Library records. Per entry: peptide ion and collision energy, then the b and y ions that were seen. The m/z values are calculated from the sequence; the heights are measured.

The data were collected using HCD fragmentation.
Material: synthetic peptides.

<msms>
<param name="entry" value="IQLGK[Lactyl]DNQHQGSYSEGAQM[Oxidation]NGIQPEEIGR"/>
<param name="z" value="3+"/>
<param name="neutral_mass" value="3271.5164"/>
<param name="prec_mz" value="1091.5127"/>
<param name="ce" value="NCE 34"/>
<mzs>175.119 232.140 242.150 345.224 474.267 700.362 828.421 941.505 998.527 1083.990 1112.569</mzs>
<intensities>24.1 18.7 59.6 16.2 12.8 100.0 46.0 14.1 23.8 16.3 18.0</intensities>
<ion>"y1" "y2" "b2" "y3" "y4" "y6" "y7" "y8" "y9" "y20(2+)" "y10"</ion>
</msms>

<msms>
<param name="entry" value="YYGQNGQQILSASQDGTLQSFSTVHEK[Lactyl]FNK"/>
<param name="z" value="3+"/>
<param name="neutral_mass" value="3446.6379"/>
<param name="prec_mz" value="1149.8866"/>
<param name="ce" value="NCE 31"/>
<mzs>147.113 261.156 327.134 384.155 408.224 487.259 512.214 537.783 581.299 608.340 626.257 654.833 698.349 737.383 762.378 811.337 818.920 869.444 874.442 897.955 939.396 955.468 973.510 1052.480 1063.013 1074.558 1098.532 1142.048 1161.590 1165.564 1198.590 1252.596 1255.132 1308.658 1319.161 1323.633 1383.191 1395.690 1410.665 1411.701 1468.723 1523.749 1532.752 1561.263 1636.833 1642.795 1653.750 1737.881 1794.902</mzs>
<intensities>11.1 17.0 46.2 23.3 10.5 6.6 22.9 1.4 11.8 23.1 18.8 17.0 26.5 23.3 7.7 15.3 3.3 8.3 59.5 11.1 8.5 8.9 52.8 36.8 100.0 16.2 28.8 87.1 41.8 21.4 78.5 3.3 32.3 30.6 34.6 3.1 2.1 45.3 6.9 14.9 6.3 18.1 1.6 12.7 7.7 1.7 7.8 3.4 7.5</intensities>
<ion>"y1" "y2" "b2" "b3" "y3" "y7(2+)" "b4" "y8(2+)" "y9(2+)" "y4" "b5" "y10(2+)" "y11(2+)" "y5" "y12(2+)" "b7" "y13(2+)" "y14(2+)" "y6" "y15(2+)" "b8" "y16(2+)" "y7" "b9" "y18(2+)" "y8" "y19(2+)" "y20(2+)" "y9" "b10" "y21(2+)" "b11" "y22(2+)" "y10" "y23(2+)" "b12" "y24(2+)" "y11" "b13" "y25(2+)" "y26(2+)" "y12" "y27(2+)" "y28(2+)" "y13" "y29(2+)" "b15" "y14" "y15"</ion>
</msms>

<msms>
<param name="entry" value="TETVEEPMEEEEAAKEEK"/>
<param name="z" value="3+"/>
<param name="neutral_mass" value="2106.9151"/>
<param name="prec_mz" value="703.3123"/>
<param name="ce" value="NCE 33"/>
<mzs>147.113 203.103 231.098 276.155 332.145 338.187 405.198 431.214 467.230 531.751 533.293 560.256 596.272 604.330 661.793 675.367 689.299 710.319 774.840 804.410 839.362 888.896 917.392 933.452 939.420 1062.495 1191.538 1322.578 1419.631 1548.673 1677.716</mzs>
<intensities>13.5 91.1 95.9 13.0 23.4 1.4 10.9 4.5 1.3 2.9 13.2 2.0 3.1 12.8 8.4 14.9 2.3 100.0 7.9 17.1 15.5 6.1 1.4 20.2 8.0 27.1 24.7 13.3 49.1 3.9 4.7</intensities>
<ion>"y1" "y3(2+)" "b2" "y2" "b3" "y6(2+)" "y3" "b4" "y8(2+)" "y9(2+)" "y4" "b5" "y10(2+)" "y5" "y11(2+)" "y6" "b6" "y12(2+)" "y13(2+)" "y7" "y14(2+)" "y15(2+)" "b8" "y8" "y16(2+)" "y9" "y10" "y11" "y12" "y13" "y14"</ion>
</msms>

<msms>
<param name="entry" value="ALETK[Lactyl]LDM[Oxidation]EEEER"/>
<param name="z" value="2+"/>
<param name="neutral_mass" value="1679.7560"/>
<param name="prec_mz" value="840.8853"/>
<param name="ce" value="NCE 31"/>
<mzs>175.119 185.128 304.162 314.171 415.219 422.227 433.204 533.721 562.247 615.335 624.787 633.780 691.289 728.419 805.367 838.325 953.352 990.481 1066.436 1119.524 1248.566 1266.552 1367.599 1496.642</mzs>
<intensities>77.5 100.0 33.0 27.7 29.0 8.3 25.4 3.9 23.5 19.9 8.5 24.1 17.4 6.1 3.3 22.4 98.9 2.9 91.7 2.8 6.5 15.8 39.8 18.4</intensities>
<ion>"y1" "b2" "y2" "b3" "b4" "b7(2+)" "y3" "y8(2+)" "y4" "b5" "b10(2+)" "y9(2+)" "y5" "b6" "y12(2+)" "y6" "y7" "b8" "y8" "b9" "b10" "y9" "y10" "y11"</ion>
</msms>

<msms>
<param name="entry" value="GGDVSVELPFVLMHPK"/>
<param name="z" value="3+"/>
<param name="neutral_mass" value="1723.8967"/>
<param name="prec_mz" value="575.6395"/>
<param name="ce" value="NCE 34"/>
<mzs>115.050 147.113 230.077 244.166 329.146 381.224 416.178 484.773 512.265 541.315 625.349 724.417 871.486 968.539 1081.623 1210.665</mzs>
<intensities>14.9 12.1 70.9 21.3 8.5 22.6 3.6 34.3 11.7 5.6 24.0 28.1 20.4 100.0 8.1 13.0</intensities>
<ion>"b2" "y1" "b3" "y2" "b4" "y3" "b5" "y8(2+)" "y4" "y9(2+)" "y5" "y6" "y7" "y8" "y9" "y10"</ion>
</msms>

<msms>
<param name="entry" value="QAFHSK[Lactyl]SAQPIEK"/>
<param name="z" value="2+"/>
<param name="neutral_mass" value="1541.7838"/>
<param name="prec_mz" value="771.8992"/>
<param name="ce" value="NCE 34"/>
<mzs>147.113 200.103 276.155 347.171 389.239 429.709 465.227 484.230 486.292 529.257 571.262 577.783 598.817 614.351 672.351 685.388 707.870 772.420 858.410 929.448 972.536 1057.506 1059.568 1196.627 1267.643 1343.695 1396.686</mzs>
<intensities>26.7 15.6 45.2 12.7 8.9 1.4 4.5 8.4 100.0 9.3 10.5 4.7 19.9 2.7 7.6 6.9 3.0 43.2 16.8 27.7 15.4 33.6 36.5 17.1 2.2 5.8 2.9</intensities>
<ion>"y1" "b2" "y2" "b3" "y3" "b7(2+)" "b8(2+)" "b4" "y4" "b9(2+)" "b5" "b10(2+)" "y10(2+)" "y5" "y11(2+)" "y6" "y12(2+)" "y7" "b7" "b8" "y8" "b9" "y9" "y10" "b11" "y11" "b12"</ion>
</msms>

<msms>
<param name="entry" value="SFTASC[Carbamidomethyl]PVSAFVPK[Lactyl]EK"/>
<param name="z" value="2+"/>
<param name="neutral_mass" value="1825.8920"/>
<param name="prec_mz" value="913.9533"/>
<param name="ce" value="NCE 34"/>
<mzs>147.113 235.108 336.155 573.324 672.393 977.530 1173.651</mzs>
<intensities>16.4 16.7 10.9 100.0 15.7 14.6 21.2</intensities>
<ion>"y1" "b2" "b3" "y4" "y5" "y8" "y10"</ion>
</msms>

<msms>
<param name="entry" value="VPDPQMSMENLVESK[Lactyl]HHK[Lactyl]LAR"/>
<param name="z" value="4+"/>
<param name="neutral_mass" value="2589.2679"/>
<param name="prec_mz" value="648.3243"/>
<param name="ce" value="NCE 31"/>
<mzs>175.119 197.128 246.156 312.155 348.711 359.240 409.208 417.241 487.944 517.299 525.958 537.267 559.356 560.815 612.653 625.336 632.294 668.307 674.870 685.343 696.415 731.412 755.339 760.381 788.434 833.474 852.955 886.380 918.475 961.991 1015.422 1027.511 1033.590 1116.525 1120.622 1129.465 1242.549 1249.665</mzs>
<intensities>22.0 7.5 4.2 7.9 1.2 7.8 0.9 7.2 2.2 5.6 4.6 16.2 12.6 20.4 0.9 51.8 5.1 9.9 100.0 0.3 28.3 8.2 12.0 8.8 25.0 11.2 5.7 13.0 0.5 1.8 9.8 3.5 0.3 0.3 3.0 10.3 2.1 1.0</intensities>
<ion>"y1" "b2" "y2" "b3" "y5(2+)" "y3" "b4" "y6(2+)" "y11(3+)" "y7(2+)" "y12(3+)" "b5" "y4" "y8(2+)" "y14(3+)" "y9(2+)" "b16(3+)" "b6" "y10(2+)" "y16(3+)" "y5" "y11(2+)" "b7" "y18(3+)" "y12(2+)" "y6" "y13(2+)" "b8" "y14(2+)" "y15(2+)" "b9" "y16(2+)" "y7" "b18(2+)" "y8" "b10" "b11" "y9"</ion>
</msms>

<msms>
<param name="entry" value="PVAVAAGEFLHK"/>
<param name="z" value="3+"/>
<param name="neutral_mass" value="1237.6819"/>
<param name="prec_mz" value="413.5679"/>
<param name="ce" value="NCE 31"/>
<mzs>147.113 197.128 268.166 272.666 284.172 367.234 397.256 401.216 436.735 438.271 486.269 509.308 521.788 544.324 566.330 571.322 673.367 695.372 730.388 801.425 872.462</mzs>
<intensities>100.0 31.1 44.4 6.3 16.6 24.4 21.2 19.8 9.4 87.1 9.8 1.6 14.8 32.8 1.2 12.3 6.9 2.7 38.4 9.9 42.7</intensities>
<ion>"y1" "b2" "b3" "y4(2+)" "y2" "b4" "y3" "y7(2+)" "y8(2+)" "b5" "y9(2+)" "b6" "y10(2+)" "y4" "b7" "y11(2+)" "y5" "b8" "y6" "y7" "y8"</ion>
</msms>